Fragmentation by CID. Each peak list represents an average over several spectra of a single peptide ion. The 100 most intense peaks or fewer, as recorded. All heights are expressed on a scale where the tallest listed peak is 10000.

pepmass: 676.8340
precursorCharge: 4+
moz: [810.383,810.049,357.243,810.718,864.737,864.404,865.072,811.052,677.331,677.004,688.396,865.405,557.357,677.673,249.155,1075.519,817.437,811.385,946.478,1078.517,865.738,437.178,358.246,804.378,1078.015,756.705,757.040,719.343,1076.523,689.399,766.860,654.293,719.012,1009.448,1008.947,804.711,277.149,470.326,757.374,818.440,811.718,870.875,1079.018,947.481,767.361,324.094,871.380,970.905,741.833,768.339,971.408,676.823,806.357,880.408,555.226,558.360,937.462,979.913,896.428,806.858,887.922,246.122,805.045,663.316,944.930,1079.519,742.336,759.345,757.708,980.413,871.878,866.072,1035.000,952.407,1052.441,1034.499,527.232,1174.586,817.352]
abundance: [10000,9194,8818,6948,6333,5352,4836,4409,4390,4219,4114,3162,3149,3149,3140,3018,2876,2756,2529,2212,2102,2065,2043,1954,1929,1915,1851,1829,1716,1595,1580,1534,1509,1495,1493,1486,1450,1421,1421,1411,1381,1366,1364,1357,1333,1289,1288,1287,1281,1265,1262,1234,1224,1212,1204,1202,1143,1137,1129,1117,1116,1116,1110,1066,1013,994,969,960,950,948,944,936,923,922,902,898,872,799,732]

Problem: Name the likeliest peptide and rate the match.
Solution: LYC(cam)ISGHVNKPC(cam)TVEEEMSIPLK (prob. 0.99)

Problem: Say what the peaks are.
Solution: 357.243 y3, 470.326 y4, 557.357 y5, 688.396 y6, 817.437 y7, 946.478 y8, 1075.519 y9, 1174.586 y10, 766.860 y13 2+, 887.922 y15 2+, 937.462 y16 2+, 1034.499 y18 2+, 1078.015 y19 2+, 719.012 y19 3+, 756.705 y20 3+, 810.049 y21 3+, 864.404 y22 3+, 277.149 b2, 437.178 b3, 1008.947 b17 2+, 249.155 a2, 676.823 precursor 4+, 324.094 internal-YC(cam), 358.246 y3 M+1, 558.360 y5 M+1, 689.399 y6 M+1, 719.343 y19 3+ M+1, 757.040 y20 3+ M+1, 757.374 y20 3+ M+2, 757.708 y20 3+ M+3, 767.361 y13 2+ M+1, 810.383 y21 3+ M+1, 810.718 y21 3+ M+2, 811.052 y21 3+ M+3, 818.440 y7 M+1, 864.737 y22 3+ M+1, 865.072 y22 3+ M+2, 865.405 y22 3+ M+3, 947.481 y8 M+1, 1009.448 b17 2+ M+1, 1035.000 y18 2+ M+1, 1076.523 y9 M+1, 1078.517 y19 2+ M+1, 1079.018 y19 2+ M+2, 1079.519 y19 2+ M+3

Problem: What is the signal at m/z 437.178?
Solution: Identity of m/z 437.178: b3 - the first 3 residues (LYC), charge 1+.